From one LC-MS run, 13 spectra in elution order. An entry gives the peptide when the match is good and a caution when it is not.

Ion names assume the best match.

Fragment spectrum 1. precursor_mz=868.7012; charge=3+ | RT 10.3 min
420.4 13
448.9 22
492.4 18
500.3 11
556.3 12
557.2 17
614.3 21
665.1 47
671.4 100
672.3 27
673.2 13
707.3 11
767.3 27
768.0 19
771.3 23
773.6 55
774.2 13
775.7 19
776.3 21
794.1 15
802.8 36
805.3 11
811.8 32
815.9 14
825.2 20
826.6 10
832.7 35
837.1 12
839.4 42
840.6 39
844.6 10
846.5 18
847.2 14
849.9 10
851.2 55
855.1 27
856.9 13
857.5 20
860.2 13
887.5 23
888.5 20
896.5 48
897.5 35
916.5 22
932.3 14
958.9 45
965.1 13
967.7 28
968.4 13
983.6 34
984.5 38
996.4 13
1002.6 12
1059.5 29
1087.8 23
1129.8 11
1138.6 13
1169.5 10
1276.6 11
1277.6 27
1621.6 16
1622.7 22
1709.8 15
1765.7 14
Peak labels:
y6+	500.3
y8+	614.3
y9+	671.4
y11+	839.4
y11++	420.4
y12+	896.5
y12++	448.9
y13+	983.6
y13++	492.4
y15++	556.3
y17++	665.1
y19++	773.6
y22++	916.5
y27++	1087.8
b9+	887.5
b10+	1002.6
b13+	1276.6
b17+	1621.6
b18++	855.1
b19+	1765.7
b20++	932.3
b21++	967.7
b22++	996.4
b27++	1138.6
b10-H2O+	984.5
y9+ isotope	672.3
y12+ isotope	897.5
Proposed peptide: (tmt)-SGGGGGGNNN(deam)GGC(cam)C(cam)GGASGPAGGGGGGGPR
How sure: 0.65
Could also be: (tmt)-SGGGGGGN(deam)NNGGC(cam)C(cam)GGASGPAGGGGGGGPR 0.10; (tmt)-SGGGGGGNN(deam)NGGC(cam)C(cam)GGASGPAGGGGGGGPR 0.10; anything else 0.15

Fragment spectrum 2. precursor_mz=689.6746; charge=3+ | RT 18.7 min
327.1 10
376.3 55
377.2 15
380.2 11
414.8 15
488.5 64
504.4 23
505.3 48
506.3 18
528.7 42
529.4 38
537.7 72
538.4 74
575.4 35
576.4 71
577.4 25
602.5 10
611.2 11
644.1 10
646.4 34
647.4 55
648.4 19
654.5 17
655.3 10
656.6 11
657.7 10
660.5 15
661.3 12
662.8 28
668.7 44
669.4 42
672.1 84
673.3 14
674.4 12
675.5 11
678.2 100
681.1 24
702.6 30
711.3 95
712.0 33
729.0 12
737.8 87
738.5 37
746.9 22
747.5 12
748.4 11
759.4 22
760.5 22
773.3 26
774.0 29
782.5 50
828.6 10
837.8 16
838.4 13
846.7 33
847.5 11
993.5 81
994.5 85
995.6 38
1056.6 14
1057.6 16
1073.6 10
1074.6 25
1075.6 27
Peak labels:
y1+	376.3
y2+	504.4
y3+	575.4
y4+	646.4
y5+	747.5
y8+	1074.6
y8++	537.7
y9++	611.2
b5+	759.4
b7+	993.5
b11++	711.3
b12++	746.9
b13++	782.5
b14++	846.7
y8-H2O+	1056.6
y8-NH3+	1057.6
b7-H2O++	488.5
y1+ isotope	377.2
Proposed peptide: (tmt)-NTDQASM(ox)PDN(deam)TAAQK(tmt)
How sure: 0.75
Could also be: (tmt)-N(deam)TDQASM(ox)PDNTAAQK(tmt) 0.15; (tmt)-NTDQ(deam)ASM(ox)PDNTAAQK(tmt) 0.05

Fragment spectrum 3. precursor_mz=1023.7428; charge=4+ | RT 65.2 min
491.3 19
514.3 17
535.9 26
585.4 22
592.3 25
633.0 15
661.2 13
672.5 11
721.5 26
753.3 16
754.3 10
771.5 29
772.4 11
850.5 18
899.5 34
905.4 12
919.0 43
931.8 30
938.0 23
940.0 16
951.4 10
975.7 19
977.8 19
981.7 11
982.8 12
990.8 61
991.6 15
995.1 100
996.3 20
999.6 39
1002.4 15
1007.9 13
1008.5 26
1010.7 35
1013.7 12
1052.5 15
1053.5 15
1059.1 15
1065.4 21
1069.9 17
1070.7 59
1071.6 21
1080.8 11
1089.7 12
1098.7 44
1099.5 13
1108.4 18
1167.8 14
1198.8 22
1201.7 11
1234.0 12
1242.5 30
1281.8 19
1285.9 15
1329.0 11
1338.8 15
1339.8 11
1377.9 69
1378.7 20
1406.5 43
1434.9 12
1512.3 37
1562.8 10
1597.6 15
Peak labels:
y2+	491.3
y3+	592.3
y4+	721.5
y5+	850.5
y16++	1098.7
y18++	1198.8
y19++	1242.5
y20++	1285.9
y22++	1377.9
y22+++	919.0
y23++	1406.5
y24++	1434.9
y28+++	1065.4
b3+	514.3
b4+	585.4
b5+	672.5
b6+	771.5
b7+	899.5
b8+	1013.7
b9+	1070.7
b10+	1167.8
b12+	1281.8
b13+	1338.8
b19-H2O++	940.0
b20++ or y14-H3PO4++	977.8
y22-H3PO4++ or y21++	1329.0
precursor-H3PO4++++	999.6
b6+ isotope	772.4
b9+ isotope	1071.6
b13+ isotope	1339.8
Proposed peptide: (tmt)-NAVASVQNGPGGGPSSSSIGSASK(tmt)SDESS(ph)TEETDK(tmt)
How sure: 0.30
Could also be: (tmt)-NAVASVQNGPGGGPSSSSIGSASK(tmt)SDES(ph)STEETDK(tmt) 0.25; (tmt)-NAVASVQNGPGGGPSSSSIGSASK(tmt)S(ph)DESSTEETDK(tmt) 0.15; (tmt)-NAVASVQNGPGGGPSSSSIGSAS(ph)K(tmt)SDESSTEETDK(tmt) 0.10; anything else 0.20

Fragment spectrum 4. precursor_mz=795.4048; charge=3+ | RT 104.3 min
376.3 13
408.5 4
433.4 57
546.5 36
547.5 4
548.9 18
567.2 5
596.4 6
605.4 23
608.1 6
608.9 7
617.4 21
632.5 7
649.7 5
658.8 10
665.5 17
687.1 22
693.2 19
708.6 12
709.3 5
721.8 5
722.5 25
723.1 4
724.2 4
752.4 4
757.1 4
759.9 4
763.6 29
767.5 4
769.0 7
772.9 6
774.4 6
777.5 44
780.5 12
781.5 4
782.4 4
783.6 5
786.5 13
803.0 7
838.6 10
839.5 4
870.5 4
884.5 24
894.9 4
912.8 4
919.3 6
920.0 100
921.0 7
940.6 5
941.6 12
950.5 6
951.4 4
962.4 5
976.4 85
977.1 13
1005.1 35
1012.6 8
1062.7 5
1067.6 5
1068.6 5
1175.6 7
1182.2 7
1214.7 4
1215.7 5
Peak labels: none
Proposed peptide: unknown

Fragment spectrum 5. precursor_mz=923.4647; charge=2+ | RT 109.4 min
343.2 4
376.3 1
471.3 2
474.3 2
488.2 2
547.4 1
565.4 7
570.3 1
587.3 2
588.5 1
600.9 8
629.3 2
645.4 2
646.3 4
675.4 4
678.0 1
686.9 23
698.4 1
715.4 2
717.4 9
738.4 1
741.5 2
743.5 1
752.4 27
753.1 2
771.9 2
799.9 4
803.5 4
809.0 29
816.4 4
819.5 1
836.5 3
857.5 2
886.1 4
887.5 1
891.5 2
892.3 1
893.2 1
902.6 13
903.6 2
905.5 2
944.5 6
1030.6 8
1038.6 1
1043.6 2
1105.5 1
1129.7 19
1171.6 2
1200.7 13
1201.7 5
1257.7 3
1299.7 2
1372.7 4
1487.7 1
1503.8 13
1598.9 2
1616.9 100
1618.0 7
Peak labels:
y3+	343.2
y4+	474.3
y6+	646.3
y7+	717.4
y8+	816.4
y9+	944.5
y10+	1043.6
y11+	1171.6
b3+	547.4
b5+	675.4
b6+	803.5
b7+	902.6
b8+	1030.6
b9+	1129.7
b10+	1200.7
b11+	1257.7
b12+	1372.7
b13+	1503.8
b14+	1616.9
y6-NH3+	629.3
b14-H2O+	1598.9
b7+ isotope	903.6
b10+ isotope	1201.7
b14+ isotope	1618.0
Proposed peptide: (tmt)-ESTGAQVQVAGDMLPN
How sure: 0.99
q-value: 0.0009
Cleavage: one end was not made by the enzyme

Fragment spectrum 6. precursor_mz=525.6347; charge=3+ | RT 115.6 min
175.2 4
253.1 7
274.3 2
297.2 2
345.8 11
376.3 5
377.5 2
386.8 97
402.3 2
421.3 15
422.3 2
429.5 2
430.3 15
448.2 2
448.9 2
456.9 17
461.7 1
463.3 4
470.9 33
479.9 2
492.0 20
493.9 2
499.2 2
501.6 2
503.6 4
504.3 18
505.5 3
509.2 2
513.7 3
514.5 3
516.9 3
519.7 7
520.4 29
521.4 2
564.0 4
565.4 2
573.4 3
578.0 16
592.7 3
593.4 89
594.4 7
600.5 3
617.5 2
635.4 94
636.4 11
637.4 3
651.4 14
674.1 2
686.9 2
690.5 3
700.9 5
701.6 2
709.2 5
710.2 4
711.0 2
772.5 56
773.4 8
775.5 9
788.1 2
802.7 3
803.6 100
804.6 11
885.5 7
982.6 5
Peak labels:
y1+	175.2
y2+	274.3
y3+	421.3
y4+	520.4
y5+	635.4
y6+	772.5
y6++	386.8
y7+	885.5
y8+	982.6
y8++	492.0
y9++	573.4
b2+	430.3
b3+	593.4
b4+	690.5
b4++	345.8
b5+	803.6
b6++	470.9
b8++	578.0
b9++	651.4
b10++	700.9
a5+	775.5
y3+ isotope	422.3
y4+ isotope	521.4
b3+ isotope	594.4
y5+ isotope	636.4
y6+ isotope	773.4
b5+ isotope	804.6
Proposed peptide: (tmt)-SIYPLHDVFVR
How sure: 0.99
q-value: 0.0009
Cleavage: one end was not made by the enzyme

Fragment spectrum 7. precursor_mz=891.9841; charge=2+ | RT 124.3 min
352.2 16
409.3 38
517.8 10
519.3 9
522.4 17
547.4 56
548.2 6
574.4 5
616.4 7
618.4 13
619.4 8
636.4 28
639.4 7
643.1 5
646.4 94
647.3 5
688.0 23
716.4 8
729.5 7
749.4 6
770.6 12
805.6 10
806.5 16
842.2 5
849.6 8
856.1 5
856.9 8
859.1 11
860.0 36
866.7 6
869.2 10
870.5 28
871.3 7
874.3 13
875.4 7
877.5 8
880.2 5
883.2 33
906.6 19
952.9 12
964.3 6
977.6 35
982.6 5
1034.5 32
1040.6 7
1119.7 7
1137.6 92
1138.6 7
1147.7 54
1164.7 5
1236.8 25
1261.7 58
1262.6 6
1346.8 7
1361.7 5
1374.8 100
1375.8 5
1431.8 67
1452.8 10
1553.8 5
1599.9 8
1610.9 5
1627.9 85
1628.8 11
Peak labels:
y3+	352.2
y4+	409.3
y5+	522.4
y6+	636.4
y7+	749.4
y8+	806.5
y9+	877.5
y10+	1040.6
y11+	1137.6
y12+	1236.8
y14+	1452.8
b3+	547.4
b4+	646.4
b6+	906.6
b7+	977.6
b8+	1034.5
b9+	1147.7
b10+	1261.7
b11+	1374.8
b12+	1431.8
b14+	1627.9
b14-NH3+	1610.9
a3+	519.3
a11+	1346.8
a14+	1599.9
a4+ or y6-H2O+	618.4
precursor-H2O++	883.2
b3+ isotope	548.2
b4+ isotope	647.3
y11+ isotope	1138.6
b10+ isotope	1262.6
b11+ isotope	1375.8
b14+ isotope	1628.8
Proposed peptide: (tmt)-TSEVPYAGINIGPVH
How sure: 0.99
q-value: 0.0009
Cleavage: one end was not made by the enzyme

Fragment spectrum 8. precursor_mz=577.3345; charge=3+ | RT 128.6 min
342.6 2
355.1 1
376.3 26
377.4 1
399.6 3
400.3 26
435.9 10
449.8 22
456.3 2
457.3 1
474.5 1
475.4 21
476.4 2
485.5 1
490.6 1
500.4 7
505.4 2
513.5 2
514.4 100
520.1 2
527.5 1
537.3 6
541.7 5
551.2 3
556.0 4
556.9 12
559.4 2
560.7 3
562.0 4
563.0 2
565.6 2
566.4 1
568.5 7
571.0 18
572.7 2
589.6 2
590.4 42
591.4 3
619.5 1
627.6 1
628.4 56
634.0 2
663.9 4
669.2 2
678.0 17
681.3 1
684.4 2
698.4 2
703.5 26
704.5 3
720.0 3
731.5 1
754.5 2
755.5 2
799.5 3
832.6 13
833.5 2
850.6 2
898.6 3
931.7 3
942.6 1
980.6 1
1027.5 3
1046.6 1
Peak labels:
y1+	376.3
y2+	475.4
y3+	590.4
y4+	703.5
y5+	832.6
y6+	931.7
b2+	400.3
b3+	537.3
b5+	799.5
b6+	898.6
b6++	449.8
b7+	1027.5
b7++	514.4
b8++	571.0
b9++	628.4
b10++	678.0
b7-H2O++	505.4
b8-H2O++	562.0
y1+ isotope	377.4
y2+ isotope	476.4
y3+ isotope	591.4
y4+ isotope	704.5
y5+ isotope	833.5
Proposed peptide: (tmt)-IGHFDVEIDVK(tmt)
How sure: 0.99
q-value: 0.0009
Cleavage: one end was not made by the enzyme

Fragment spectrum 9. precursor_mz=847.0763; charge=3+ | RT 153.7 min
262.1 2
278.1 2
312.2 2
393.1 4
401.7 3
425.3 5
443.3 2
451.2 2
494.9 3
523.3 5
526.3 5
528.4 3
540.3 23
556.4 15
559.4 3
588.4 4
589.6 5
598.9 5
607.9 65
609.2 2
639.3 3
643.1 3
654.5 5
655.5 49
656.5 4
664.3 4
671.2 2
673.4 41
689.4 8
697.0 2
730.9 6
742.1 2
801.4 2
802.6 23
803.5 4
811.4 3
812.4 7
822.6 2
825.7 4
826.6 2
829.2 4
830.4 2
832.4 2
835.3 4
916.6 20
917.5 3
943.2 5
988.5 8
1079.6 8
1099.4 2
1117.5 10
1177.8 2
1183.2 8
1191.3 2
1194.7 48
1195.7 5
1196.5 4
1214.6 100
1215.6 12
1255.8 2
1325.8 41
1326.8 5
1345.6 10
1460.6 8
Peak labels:
y2+	312.2
y4+	588.4
y5+	689.4
y8+	988.5
y8++	494.9
y9+	1117.5
y9++	559.4
y10+	1214.6
y10++	607.9
y11+	1345.6
y11++	673.4
y12+	1460.6
y12++	730.9
y13++	812.4
y15++	943.2
b2+	443.3
b3+	556.4
b4+	655.5
b5+	802.6
b6+	916.6
b7+	1079.6
b7++	540.3
b8+	1194.7
b9+	1325.8
b18++	1183.2
y10-H2O++	598.9
y11-H2O++	664.3
b9-H2O++	654.5
a3+	528.4
b4+ isotope	656.5
b5+ isotope	803.5
b6+ isotope	917.5
b8+ isotope	1195.7
y10+ isotope	1215.6
b9+ isotope	1326.8
Proposed peptide: (tmt)-VNIVFNYDMPEDSD(-h2o)TYLHR
How sure: 0.30
Could also be: (tmt)-VNIVFNYDMPED(-h2o)SDTYLHR 0.25; (tmt)-VNIVFNYDMPEDS(-h2o)DTYLHR 0.20; (tmt)-VNIVFNYDMPEDSDT(-h2o)YLHR 0.10

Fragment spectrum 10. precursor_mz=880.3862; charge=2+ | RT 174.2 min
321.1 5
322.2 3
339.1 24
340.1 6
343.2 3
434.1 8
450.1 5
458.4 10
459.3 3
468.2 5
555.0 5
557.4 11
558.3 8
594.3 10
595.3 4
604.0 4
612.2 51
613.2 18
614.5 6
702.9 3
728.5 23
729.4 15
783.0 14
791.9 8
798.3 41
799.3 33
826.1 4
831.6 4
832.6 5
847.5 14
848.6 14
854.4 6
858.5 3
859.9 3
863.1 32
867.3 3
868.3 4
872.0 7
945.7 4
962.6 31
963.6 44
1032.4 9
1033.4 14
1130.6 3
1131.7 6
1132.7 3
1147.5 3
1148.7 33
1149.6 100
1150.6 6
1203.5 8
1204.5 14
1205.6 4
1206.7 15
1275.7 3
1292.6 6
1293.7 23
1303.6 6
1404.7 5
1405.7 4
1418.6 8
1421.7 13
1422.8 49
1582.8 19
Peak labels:
y2+	339.1
y3+	468.2
y5+	612.2
y6+	798.3
y8+	1032.4
y10+	1203.5
b1+	343.2
b2+	458.4
b3+	557.4
b4+	614.5
b5+	728.5
b7+	962.6
b8+	1148.7
b10+	1292.6
b11+	1421.7
y2-H2O+	321.1
y5-H2O+	594.3
y7-H2O+	867.3
b6-NH3+	858.5
b8-H2O+	1130.6
b8-NH3+	1131.7
b10-NH3+	1275.7
b11-NH3+	1404.7
a6+	847.5
b2+ isotope	459.3
y5-H2O+ isotope	595.3
y5+ isotope	613.2
b8-NH3+ isotope	1132.7
b11-NH3+ isotope	1405.7
Proposed peptide: (tmt)-LDVGNFSWGSEC(cam)C(cam)
How sure: 0.99
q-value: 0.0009
Cleavage: one end was not made by the enzyme

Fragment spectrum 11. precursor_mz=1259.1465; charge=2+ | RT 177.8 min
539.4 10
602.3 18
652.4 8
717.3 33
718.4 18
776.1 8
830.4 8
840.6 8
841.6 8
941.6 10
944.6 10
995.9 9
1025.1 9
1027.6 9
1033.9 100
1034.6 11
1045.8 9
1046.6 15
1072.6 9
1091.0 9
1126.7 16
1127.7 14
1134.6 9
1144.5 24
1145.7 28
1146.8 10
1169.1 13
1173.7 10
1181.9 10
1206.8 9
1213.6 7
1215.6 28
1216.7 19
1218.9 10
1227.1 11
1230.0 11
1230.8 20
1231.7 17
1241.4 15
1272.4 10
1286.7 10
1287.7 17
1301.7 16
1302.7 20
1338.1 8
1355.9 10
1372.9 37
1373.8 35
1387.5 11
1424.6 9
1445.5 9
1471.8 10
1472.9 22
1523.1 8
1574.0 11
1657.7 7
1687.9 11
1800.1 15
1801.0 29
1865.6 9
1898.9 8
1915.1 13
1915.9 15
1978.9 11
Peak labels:
y2+	539.4
y3+	652.4
y5+	840.6
y6+	941.6
y7+	1072.6
y8+	1173.7
y9+	1230.8
y10+	1301.7
y11+	1372.9
y12+	1471.8
y15+	1800.1
y16+	1915.1
b4+	602.3
b5+	717.3
b6+	830.4
b7+	944.6
b8+	1045.8
b9+	1144.5
b10+	1215.6
b11+	1286.7
y9-NH3+	1213.6
b8-H2O+	1027.6
b9-H2O+	1126.7
b5+ isotope	718.4
b10+ isotope	1216.7
y9+ isotope	1231.7
y11+ isotope	1373.8
y16+ isotope	1915.9
Proposed peptide: (tmt)-GAEDDLNTVAAGTMTGMLYK(tmt) with an M+1 precursor
How sure: 0.98
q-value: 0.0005

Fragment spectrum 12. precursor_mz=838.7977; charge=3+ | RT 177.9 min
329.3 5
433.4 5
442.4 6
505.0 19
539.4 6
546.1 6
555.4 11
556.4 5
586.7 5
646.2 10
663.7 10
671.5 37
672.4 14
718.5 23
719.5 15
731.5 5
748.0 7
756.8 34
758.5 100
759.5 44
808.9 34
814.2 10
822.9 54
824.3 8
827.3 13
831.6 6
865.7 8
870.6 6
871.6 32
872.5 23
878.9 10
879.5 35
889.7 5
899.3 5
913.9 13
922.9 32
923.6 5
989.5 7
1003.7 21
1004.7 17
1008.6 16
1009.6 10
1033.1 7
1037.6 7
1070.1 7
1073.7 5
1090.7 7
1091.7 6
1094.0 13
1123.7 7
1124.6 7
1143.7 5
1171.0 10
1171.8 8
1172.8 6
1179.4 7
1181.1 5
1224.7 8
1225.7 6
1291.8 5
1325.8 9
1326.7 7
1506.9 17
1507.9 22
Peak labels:
y7+	671.5
y8+	758.5
y9+	871.6
y10+	1008.6
y11+	1123.7
y12+	1224.7
y13+	1325.8
y13++	663.7
y15++	756.8
y16++	814.2
y21++	1094.0
b1+	329.3
b2+	442.4
b3+	555.4
b4+	718.5
b5+	831.6
b7+	1003.7
b8+	1090.7
b10++	646.2
b12+	1506.9
b13++	822.9
b14++	878.9
b15++	922.9
b21++	1171.0
b6-H2O+	870.6
y10++ or y15+++	505.0
y7+ isotope	672.4
y8+ isotope	759.5
y10+ isotope	1009.6
b8+ isotope	1091.7
y11+ isotope	1124.6
y12+ isotope	1225.7
y13+ isotope	1326.7
Proposed peptide: (tmt)-VLLYLGDSVTTDHISPAGSIAR
How sure: 0.99
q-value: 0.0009
Cleavage: one end was not made by the enzyme

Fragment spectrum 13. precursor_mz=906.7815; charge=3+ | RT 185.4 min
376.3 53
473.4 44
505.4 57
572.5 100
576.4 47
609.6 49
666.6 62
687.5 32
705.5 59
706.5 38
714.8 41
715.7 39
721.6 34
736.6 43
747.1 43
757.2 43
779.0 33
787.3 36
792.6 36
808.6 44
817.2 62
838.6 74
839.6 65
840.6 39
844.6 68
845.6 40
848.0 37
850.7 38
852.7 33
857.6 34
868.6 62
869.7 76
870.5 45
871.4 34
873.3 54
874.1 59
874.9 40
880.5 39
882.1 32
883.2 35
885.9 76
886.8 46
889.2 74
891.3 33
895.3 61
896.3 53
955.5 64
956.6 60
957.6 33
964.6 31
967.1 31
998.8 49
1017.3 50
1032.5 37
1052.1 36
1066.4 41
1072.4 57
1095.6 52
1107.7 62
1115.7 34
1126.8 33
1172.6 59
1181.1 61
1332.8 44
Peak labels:
y1+	376.3
y2+	505.4
y3+	576.4
y4+	705.5
y5+	868.6
y6+	955.5
y16++	1052.1
b10++	666.6
b14++	882.1
Proposed peptide: (tmt)-QEGAC(cam)C(cam)LGLLC(cam)ASLSYEAEK(tmt) with an M+1 precursor
How sure: 0.55
Could also be: (tmt)-Q(deam)EGAC(cam)C(cam)LGLLC(cam)ASLSYEAEK(tmt) 0.30; anything else 0.15

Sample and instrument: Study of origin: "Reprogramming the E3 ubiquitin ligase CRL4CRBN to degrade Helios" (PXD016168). Origin (species): Homo sapiens. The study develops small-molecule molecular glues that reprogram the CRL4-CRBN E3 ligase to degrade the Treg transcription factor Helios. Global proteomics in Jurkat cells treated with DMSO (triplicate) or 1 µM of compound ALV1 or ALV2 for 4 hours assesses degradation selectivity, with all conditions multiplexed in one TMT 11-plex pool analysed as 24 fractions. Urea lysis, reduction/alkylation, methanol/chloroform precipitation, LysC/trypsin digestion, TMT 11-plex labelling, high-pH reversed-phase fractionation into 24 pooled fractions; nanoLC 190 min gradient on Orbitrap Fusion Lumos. Experimental condition: run type: fraction series; strain: Jurkat; material: cells; health: T-cell acute lymphoblastic leukemia cell line; time: 4 hours; tmt channels: vehicle (DMSO) x3, ALV1 1 µM, ALV2 1 µM; fraction: 22. Proteolysis was carried out with trypsin. Instrument: Orbitrap Fusion Lumos; fragmentation: CID. Low-resolution MS/MS; allow 0.5 m/z on fragment masses.